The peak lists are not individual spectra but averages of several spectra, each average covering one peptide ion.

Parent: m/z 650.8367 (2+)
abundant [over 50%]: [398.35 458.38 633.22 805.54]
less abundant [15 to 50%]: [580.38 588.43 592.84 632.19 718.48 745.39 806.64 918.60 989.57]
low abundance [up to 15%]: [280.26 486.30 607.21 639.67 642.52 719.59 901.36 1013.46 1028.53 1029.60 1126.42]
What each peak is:
mz,ion
805.54,y7+
398.35,b5-H3PO4+
458.38,y4+
918.60,y8+
718.48,y6+
745.39,b8-H3PO4+
806.64,y7+ iso1
989.57,y9+
588.43,y5-NH3+
1028.53,b11-H3PO4+
719.59,y6+ iso1
1126.42,b11+
1013.46,b10+
486.30,y9-H2O++
Best match: S[Phospho]SGALSIFGLIR (prob. 0.55); SS[Phospho]GALSIFGLIR (prob. 0.45)

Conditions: Sampled organism(s): Plasmodium falciparum. Fragmentation technique: CID. Fragment tolerance: 0.5 m/z.